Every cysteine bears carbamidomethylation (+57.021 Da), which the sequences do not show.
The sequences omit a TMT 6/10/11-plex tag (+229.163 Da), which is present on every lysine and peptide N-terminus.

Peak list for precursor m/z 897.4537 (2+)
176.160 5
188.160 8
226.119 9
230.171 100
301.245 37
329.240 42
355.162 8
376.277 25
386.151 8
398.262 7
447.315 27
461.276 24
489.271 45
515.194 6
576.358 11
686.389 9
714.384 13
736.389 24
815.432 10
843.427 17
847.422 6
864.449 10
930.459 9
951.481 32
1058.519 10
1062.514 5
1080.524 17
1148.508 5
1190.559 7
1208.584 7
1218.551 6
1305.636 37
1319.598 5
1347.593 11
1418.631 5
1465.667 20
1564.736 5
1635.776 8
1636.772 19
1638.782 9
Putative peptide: VCPQESQCEAK
Certainty: 99%
Modifications: only the fixed ones
Calculated monoisotopic mass: 1792.8854 Da
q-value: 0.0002
Protein match: Glutamate synthase (NADPH), homotetrameric (Dhaf_3501, B8FQ58)
Protein positions: 91-101
Neutral mass: 1792.893 Da
Order not shown by the fragments: none
Labelled peaks: 376.277 -> y1+, 447.315 -> y2+, 576.358 -> y3+, 736.389 -> y4+, 864.449 -> y5+, 951.481 -> y6+, 1080.524 -> y7+, 1208.584 -> y8+, 1305.636 -> y9+, 1465.667 -> y10+, 329.240 -> b1+, 489.271 -> b2+, 714.384 -> b4+, 843.427 -> b5+, 930.459 -> b6+, 1058.519 -> b7+, 1218.551 -> b8+, 1347.593 -> b9+, 1418.631 -> b10+, 847.422 -> y5-NH3+, 1062.514 -> y7-H2O+, 301.245 -> a1+, 461.276 -> a2+, 686.389 -> a4+, 815.432 -> a5+, 1190.559 -> a8+, 1319.598 -> a9+, 226.119 -> internal-PQ, 355.162 -> internal-PQE, 386.151 -> internal-CPQ, 515.194 -> internal-CPQE, 230.171 -> cleaved tag

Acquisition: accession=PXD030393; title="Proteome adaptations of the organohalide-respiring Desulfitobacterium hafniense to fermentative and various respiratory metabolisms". Sample source (organism): Desulfitobacterium hafniense DCB-2. Experimental condition: strain: DCB-2; material: cells; extract: OFF-Gel peptide fraction; fraction: 02. The protein sample was treated with trypsin for digestion. Note that the data were acquired on Orbitrap Fusion Lumos with HCD fragmentation.